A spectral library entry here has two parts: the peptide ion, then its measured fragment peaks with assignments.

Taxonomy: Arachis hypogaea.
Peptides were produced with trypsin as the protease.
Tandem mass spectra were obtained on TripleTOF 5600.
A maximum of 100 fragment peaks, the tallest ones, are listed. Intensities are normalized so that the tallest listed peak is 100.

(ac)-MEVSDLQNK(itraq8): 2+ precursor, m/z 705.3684
x 102.051, y 4
x 133.059, y 3
x 136.075, y 3
x 138.033, y 4
x 141.093, y 5
x 143.098, y 7
x 145.095, y 4
x 145.108, y 3
x 146.057, y 6
x 147.105, y 6
x 159.100, y 3
x 163.099, y 4
x 174.057, y 8, ion b1
x 175.115, y 4
x 183.114, y 3
x 201.120, y 5
x 201.180, y 18
x 203.181, y 5
x 219.191, y 14
x 221.189, y 4
x 223.197, y 5
x 229.112, y 3
x 255.084, y 3
x 259.091, y 3
x 303.098, y 19, ion b2
x 303.112, y 7
x 304.105, y 3
x 304.227, y 3
x 305.100, y 2
x 305.207, y 10, ion whole tag
x 316.154, y 2
x 374.185, y 3
x 388.277, y 2
x 402.170, y 9, ion b3
x 404.274, y 3
x 413.154, y 2
x 418.296, y 17
x 451.318, y 23, ion y1
x 452.309, y 3
x 454.190, y 2
x 475.274, y 3
x 487.306, y 2
x 492.296, y 3
x 522.354, y 3
x 547.336, y 3
x 548.345, y 3, ion y2-NH3
x 554.297, y 2
x 565.361, y 16, ion y2
x 566.343, y 4
x 579.365, y 3
x 580.348, y 3
x 622.323, y 5
x 633.383, y 3
x 633.404, y 2
x 634.402, y 2
x 635.367, y 3
x 664.435, y 4
x 675.392, y 2
x 676.374, y 2
x 676.405, y 7, ion y3-NH3
x 688.394, y 2
x 691.403, y 3
x 693.409, y 8, ion y3
x 693.432, y 6
x 695.435, y 4
x 746.470, y 3
x 747.469, y 4
x 777.508, y 5
x 779.409, y 4
x 804.465, y 2
x 804.489, y 2
x 806.494, y 3, ion y4
x 818.453, y 5
x 829.473, y 2
x 845.547, y 5
x 921.519, y 3, ion y5
x 921.583, y 3
x 922.549, y 3
x 959.584, y 4
x 960.605, y 4
x 974.542, y 4
x 977.599, y 2
x 991.522, y 4, ion y6-NH3
x 992.574, y 3
x 992.639, y 8
x 1008.547, y 3, ion y6
x 1008.609, y 3
x 1009.564, y 4
x 1009.612, y 6
x 1105.667, y 9
x 1105.705, y 11
x 1189.714, y 3
x 1191.668, y 3
x 1191.754, y 2
x 1261.805, y 3
x 1392.884, y 4
x 1409.804, y 5
x 1409.895, y 100
x 1411.799, y 9
x 1668.880, y 3
P(correct): 0.99

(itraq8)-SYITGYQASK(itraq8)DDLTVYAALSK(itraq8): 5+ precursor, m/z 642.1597
x 136.072, y 100
x 141.088, y 5
x 141.099, y 4
x 143.098, y 11
x 145.098, y 10
x 145.112, y 3
x 147.105, y 8
x 153.103, y 3
x 157.131, y 5
x 161.106, y 3
x 163.108, y 3
x 181.093, y 3
x 188.146, y 3
x 193.094, y 9
x 197.126, y 3
x 201.121, y 8
x 201.179, y 47
x 203.182, y 14
x 205.187, y 6
x 207.109, y 8
x 219.190, y 33
x 221.191, y 12
x 235.108, y 11
x 235.145, y 4
x 259.092, y 3
x 263.132, y 3
x 292.131, y 5
x 302.153, y 3
x 305.208, y 15
x 312.153, y 3
x 320.163, y 4
x 323.216, y 8
x 349.153, y 3, ion internal-GYQ
x 374.229, y 26
x 392.243, y 36, ion b1
x 427.192, y 5
x 450.325, y 3
x 451.318, y 35, ion y1
x 509.303, y 6
x 520.348, y 3, ion y2-H2O
x 527.296, y 10
x 527.318, y 12, ion a2
x 537.295, y 16, ion b2-H2O
x 537.318, y 4
x 537.353, y 3
x 538.349, y 51, ion y2
x 539.330, y 6
x 539.370, y 5
x 548.338, y 3
x 554.313, y 3
x 555.304, y 53, ion b2
x 555.323, y 27
x 556.291, y 4
x 564.306, y 4
x 564.337, y 3
x 640.387, y 5, ion a3
x 640.410, y 6
x 651.406, y 3
x 651.442, y 13, ion y3
x 663.345, y 3
x 668.389, y 28, ion b3
x 668.419, y 7
x 669.372, y 3
x 699.418, y 3
x 706.398, y 5
x 720.050, y 3
x 722.448, y 3
x 722.477, y 6, ion y4
x 722.502, y 4
x 723.459, y 3
x 727.408, y 5
x 750.393, y 9, ion internal-SK(itraq8)DD
x 751.428, y 5, ion b4-H2O
x 769.432, y 8
x 769.441, y 3, ion b4
x 769.461, y 4
x 793.506, y 5, ion y5
x 793.527, y 4
x 808.440, y 9, ion b5-H2O
x 821.425, y 8
x 821.453, y 4
x 826.437, y 6
x 826.457, y 15, ion b5
x 826.481, y 12
x 827.508, y 3
x 858.459, y 3
x 932.452, y 4
x 946.488, y 3
x 946.527, y 7
x 946.554, y 3
x 956.578, y 4, ion y6
x 969.513, y 3, ion b12^2
x 989.523, y 5, ion b6
x 1017.561, y 4
x 1017.582, y 4
x 1068.063, y 3, ion b14-NH3^2
x 1117.594, y 4, ion b7
x 1188.633, y 5, ion b8
x 1822.995, y 3, ion b11
x 2134.190, y 6
P(correct): 0.99

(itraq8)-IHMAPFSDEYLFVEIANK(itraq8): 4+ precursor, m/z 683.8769
x 110.066, y 20
x 136.070, y 79
x 143.098, y 19
x 145.096, y 25
x 147.105, y 30
x 159.089, y 24
x 163.091, y 18
x 165.111, y 27
x 166.097, y 27
x 175.112, y 30
x 201.177, y 54
x 203.181, y 24
x 207.116, y 19
x 219.188, y 50
x 229.111, y 25
x 233.131, y 20
x 255.082, y 45
x 259.092, y 41
x 304.224, y 19
x 305.205, y 33
x 305.218, y 18
x 323.223, y 14
x 330.139, y 11
x 373.208, y 11
x 375.194, y 13
x 376.248, y 14
x 376.263, y 13
x 381.178, y 13
x 383.163, y 13
x 383.176, y 12
x 384.186, y 11
x 391.284, y 11
x 404.281, y 13
x 418.294, y 100, ion b1
x 418.314, y 14
x 419.263, y 13
x 435.253, y 31
x 447.197, y 17
x 447.278, y 19
x 447.307, y 15
x 448.190, y 12
x 451.309, y 31
x 451.330, y 44
x 455.229, y 12
x 475.237, y 11
x 480.192, y 16
x 506.291, y 27
x 527.354, y 12, ion a2
x 538.357, y 16
x 545.323, y 12
x 546.367, y 21
x 548.380, y 13
x 555.341, y 13
x 555.373, y 15
x 556.362, y 17
x 565.357, y 30, ion y2
x 576.237, y 13
x 578.342, y 13
x 594.354, y 13
x 602.306, y 13, ion b8^2
x 602.330, y 14
x 604.371, y 18
x 636.383, y 18
x 636.408, y 23, ion y3
x 647.352, y 17
x 652.844, y 11
x 675.419, y 17
x 686.408, y 43, ion b3
x 693.395, y 11
x 735.378, y 16
x 749.502, y 13
x 757.425, y 34
x 757.437, y 38, ion b4
x 757.459, y 19
x 759.440, y 25
x 824.467, y 18
x 854.438, y 21
x 854.485, y 15, ion b5
x 861.478, y 33
x 861.515, y 12, ion y5-NH3
x 878.530, y 17, ion y5
x 881.483, y 31
x 881.507, y 19
x 939.543, y 20
x 940.360, y 13
x 957.474, y 14
x 972.470, y 11
x 974.532, y 11
x 974.571, y 14
x 980.524, y 17
x 980.576, y 20
x 1001.593, y 13
x 1023.469, y 13
x 1204.628, y 34
x 1332.660, y 72, ion b9
x 1332.727, y 11
x 1334.708, y 15
x 1495.725, y 45, ion b10
x 1495.783, y 11
x 1608.845, y 13
P(correct): 0.99

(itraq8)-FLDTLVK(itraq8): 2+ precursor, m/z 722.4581
x 136.074, y 3
x 141.097, y 7
x 143.100, y 6
x 145.095, y 4
x 145.105, y 4
x 147.105, y 7
x 159.090, y 8
x 161.107, y 3
x 163.109, y 2
x 201.180, y 15
x 203.180, y 6
x 205.188, y 3
x 219.191, y 15
x 221.193, y 6
x 223.201, y 5
x 243.133, y 3
x 253.081, y 3
x 255.085, y 11
x 259.091, y 3
x 259.102, y 3
x 282.105, y 2
x 304.225, y 2
x 305.198, y 4
x 305.214, y 6, ion whole tag
x 314.164, y 3
x 323.232, y 2
x 330.171, y 2
x 360.173, y 2
x 416.143, y 2
x 424.271, y 2
x 424.298, y 2
x 436.251, y 4
x 451.316, y 33, ion y1
x 452.276, y 11, ion b1
x 452.301, y 5
x 452.312, y 2
x 452.328, y 2
x 508.335, y 2
x 550.388, y 9, ion y2
x 550.414, y 5
x 562.349, y 2
x 564.408, y 2
x 565.350, y 2
x 566.362, y 2
x 580.356, y 5
x 621.422, y 4
x 633.981, y 2
x 663.491, y 2
x 680.380, y 3
x 680.402, y 9, ion b3
x 681.395, y 3
x 686.388, y 2
x 687.367, y 2
x 687.390, y 6
x 689.394, y 3
x 693.444, y 5
x 716.342, y 2
x 735.388, y 2
x 750.476, y 5
x 763.449, y 3
x 764.545, y 3
x 765.514, y 2
x 781.432, y 3, ion b4
x 781.462, y 3
x 791.420, y 2
x 805.419, y 2
x 805.461, y 2
x 850.508, y 2
x 866.560, y 3
x 873.360, y 3
x 879.530, y 3, ion y5
x 879.568, y 3
x 882.463, y 2
x 894.529, y 8, ion b5
x 907.447, y 2
x 921.547, y 2
x 948.476, y 5
x 958.472, y 3
x 963.422, y 2
x 975.578, y 2, ion b6-H2O
x 992.631, y 2, ion y6
x 992.670, y 3
x 993.588, y 4, ion b6
x 993.623, y 6
x 1012.595, y 2
x 1139.656, y 5
x 1139.704, y 14
x 1139.743, y 4
x 1140.673, y 5
x 1140.763, y 3
x 1209.568, y 2
x 1222.697, y 3
x 1223.750, y 2
x 1225.724, y 7
x 1301.801, y 6
x 1443.895, y 100, ion precursor
x 1558.732, y 3
x 1560.748, y 3
x 1610.863, y 3
x 1946.064, y 3
P(correct): 0.95